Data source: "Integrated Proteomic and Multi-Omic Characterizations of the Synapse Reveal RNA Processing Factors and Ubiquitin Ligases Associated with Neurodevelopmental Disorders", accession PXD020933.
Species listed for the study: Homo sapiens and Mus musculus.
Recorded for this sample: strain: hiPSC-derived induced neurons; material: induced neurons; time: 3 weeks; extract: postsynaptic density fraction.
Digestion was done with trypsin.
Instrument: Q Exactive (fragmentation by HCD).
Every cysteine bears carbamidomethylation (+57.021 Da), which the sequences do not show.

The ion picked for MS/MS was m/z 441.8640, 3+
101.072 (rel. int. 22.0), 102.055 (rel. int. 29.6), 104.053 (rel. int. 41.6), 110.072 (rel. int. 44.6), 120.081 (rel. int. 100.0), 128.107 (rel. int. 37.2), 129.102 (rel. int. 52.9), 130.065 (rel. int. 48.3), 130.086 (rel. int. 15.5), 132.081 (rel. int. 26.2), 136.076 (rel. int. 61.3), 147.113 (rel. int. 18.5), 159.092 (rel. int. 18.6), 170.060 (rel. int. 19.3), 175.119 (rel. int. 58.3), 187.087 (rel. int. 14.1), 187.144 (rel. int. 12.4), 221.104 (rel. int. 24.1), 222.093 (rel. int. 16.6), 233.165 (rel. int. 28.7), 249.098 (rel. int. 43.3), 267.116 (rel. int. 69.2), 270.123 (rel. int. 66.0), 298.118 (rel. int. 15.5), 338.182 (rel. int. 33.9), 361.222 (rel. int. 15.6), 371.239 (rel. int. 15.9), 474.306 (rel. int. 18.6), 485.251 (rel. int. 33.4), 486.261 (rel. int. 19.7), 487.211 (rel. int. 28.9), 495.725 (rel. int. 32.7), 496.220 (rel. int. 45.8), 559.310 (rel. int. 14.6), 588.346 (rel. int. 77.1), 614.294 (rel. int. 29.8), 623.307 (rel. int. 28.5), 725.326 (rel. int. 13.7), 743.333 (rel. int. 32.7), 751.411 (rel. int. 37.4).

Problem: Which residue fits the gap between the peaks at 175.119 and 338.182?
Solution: Measured gap 163.063 versus residue mass 163.063: a match to tyrosine (Y).

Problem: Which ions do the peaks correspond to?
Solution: 175.119 y(1) | 338.182 y(2) | 485.251 y(3) | 614.294 y(4) | 743.333 y(5) | 725.326 y(5)-H2O | 495.725 y(7)-H2O++ | 496.220 y(7)-NH3++ | 298.118 b(2)-H2O | 102.055 a(1) | 101.072 immonium Q | 110.072 immonium H | 120.081 immonium F | 136.076 immonium Y | 159.092 immonium W

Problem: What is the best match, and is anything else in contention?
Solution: {"EWQHEEFYR": "99%"}

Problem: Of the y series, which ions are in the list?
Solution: y1, y2, y3, y4 and y5.

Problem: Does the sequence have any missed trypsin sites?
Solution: No.

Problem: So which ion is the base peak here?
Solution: m/z: 120.081 | Ion: immonium F | Description: the immonium ion of phenylalanine